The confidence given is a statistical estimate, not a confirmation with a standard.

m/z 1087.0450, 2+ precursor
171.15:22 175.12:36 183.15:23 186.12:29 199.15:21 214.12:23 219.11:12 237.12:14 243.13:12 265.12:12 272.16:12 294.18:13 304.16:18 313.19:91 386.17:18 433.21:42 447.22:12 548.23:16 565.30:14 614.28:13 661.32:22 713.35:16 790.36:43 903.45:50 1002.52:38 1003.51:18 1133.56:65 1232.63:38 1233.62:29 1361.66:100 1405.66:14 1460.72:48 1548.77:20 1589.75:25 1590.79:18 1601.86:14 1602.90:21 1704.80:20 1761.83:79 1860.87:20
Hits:
* VVNVGDEVEVMVLEIDEER: 99%
Molecular formula: C92H153N23O35S
Theoretical neutral mass: 2172.0620 Da
Mass error: +6.2 ppm
Intensity explained: 78%
Cleavages seen: 17 of 18
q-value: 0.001
Neutral mass: 2172.075 Da
Assigned peaks:
y11: 1361.66
b3: 313.19
y15: 1761.83
y9: 1133.56
y7: 903.45
y12: 1460.72
y6: 790.36
y3: 433.21
y8: 1002.52
y10: 1232.63
y1: 175.12
int(VN-CO): 186.12
y13: 1589.75
int(VN): 214.12
a2: 171.15
y5: 661.32
b2: 199.15
y16: 1860.87
y14: 1704.80
int(NVGD): 386.17
y2: 304.16
y4: 548.23
b7: 713.35
int(LE): 243.13

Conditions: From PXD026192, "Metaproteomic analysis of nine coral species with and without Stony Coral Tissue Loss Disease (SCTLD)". Sample details: organism: Diploria labyrinthiformis; material: coral nubbin (tissue with skeleton). Digestion of the proteins employed trypsin. Acquisition was done on Orbitrap Fusion Lumos.